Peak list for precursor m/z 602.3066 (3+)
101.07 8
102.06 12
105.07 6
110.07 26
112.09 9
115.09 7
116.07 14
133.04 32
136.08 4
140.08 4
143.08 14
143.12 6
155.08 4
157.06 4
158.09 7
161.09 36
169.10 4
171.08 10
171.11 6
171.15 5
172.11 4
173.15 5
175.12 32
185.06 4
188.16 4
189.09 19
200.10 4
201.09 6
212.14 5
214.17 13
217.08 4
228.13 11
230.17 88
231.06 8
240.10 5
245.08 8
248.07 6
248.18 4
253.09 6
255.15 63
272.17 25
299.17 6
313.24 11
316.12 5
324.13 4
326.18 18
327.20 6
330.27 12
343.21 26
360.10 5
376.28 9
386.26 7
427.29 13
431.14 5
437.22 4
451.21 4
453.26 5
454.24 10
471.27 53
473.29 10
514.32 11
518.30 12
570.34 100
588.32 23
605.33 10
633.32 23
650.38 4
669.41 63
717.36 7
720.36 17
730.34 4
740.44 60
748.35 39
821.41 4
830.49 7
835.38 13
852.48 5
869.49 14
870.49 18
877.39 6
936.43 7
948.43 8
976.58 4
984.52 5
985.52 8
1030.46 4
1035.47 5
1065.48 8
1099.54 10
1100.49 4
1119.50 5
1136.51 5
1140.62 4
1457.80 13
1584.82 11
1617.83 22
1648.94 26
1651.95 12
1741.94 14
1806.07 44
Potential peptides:
* TSC(cam)K(tmt)DDEAVVQAPR, probability 99%
Calculated monoisotopic mass: 1803.8988 Da
Explained intensity: 68%
Cleavages seen: 11 of 13
Residues the ladder does not order: T1-S2, C3-K4
Identified fragments:
m/z 570.34: y5
m/z 230.17: intact tag
m/z 255.15: y2-NH3
m/z 669.41: y6
m/z 740.44: y7
m/z 471.27: y4
m/z 748.35: internal-C(cam)K(tmt)DD
m/z 161.09: a2
m/z 133.04: immonium C(cam)
m/z 175.12: y1
m/z 343.21: y3
m/z 272.17: y2
m/z 633.32: internal-C(cam)K(tmt)D
m/z 588.32: internal-K(tmt)DD
m/z 189.09: b2
m/z 326.18: y3-NH3
m/z 720.36: internal-SC(cam)K(tmt)D
m/z 869.49: y8
m/z 102.06: immonium E
m/z 518.30: internal-C(cam)K(tmt)
m/z 228.13: internal-VQ
m/z 1099.54: y10
m/z 171.08: b2-H2O
m/z 473.29: internal-K(tmt)D
m/z 605.33: internal-SC(cam)K(tmt)
m/z 454.24: y4-NH3
m/z 112.09: immonium R-NH3
m/z 1065.48: b7
m/z 245.08: internal-DE
m/z 101.07: immonium Q
m/z 231.06: internal-DD
m/z 158.09: y1-NH3
m/z 936.43: b6
m/z 717.36: internal-K(tmt)DDE
m/z 143.12: internal-AV-CO
m/z 201.09: internal-EA
m/z 327.20: internal-VVQ
m/z 171.11: internal-AV
m/z 248.07: internal-SC(cam)
m/z 299.17: internal-VQA
m/z 360.10: internal-DDE
m/z 1136.51: b8
m/z 453.26: y4-H2O
m/z 984.52: y9
m/z 316.12: internal-DEA
m/z 431.14: internal-DDEA
m/z 169.10: internal-AP
m/z 821.41: b5
m/z 200.10: internal-QA
m/z 172.11: y3(2+)
m/z 217.08: internal-DE-CO

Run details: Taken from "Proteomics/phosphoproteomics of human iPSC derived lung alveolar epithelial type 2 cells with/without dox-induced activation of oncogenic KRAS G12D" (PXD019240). The material is from Homo sapiens. Recorded for this sample: strain: iPSC line with NKX2-1 GFP and SFTPC tdTomato reporters; material: iPSC-derived alveolar epithelial type 2 cells; genotype: doxycycline-inducible KRAS G12D in AAVS1; extract: whole proteome; tmt mix: doxycycline vs vehicle. Protease: trypsin. These spectra were measured on Q Exactive HF-X. Fragments with a clear isotope pattern were recalculated as singly charged ions.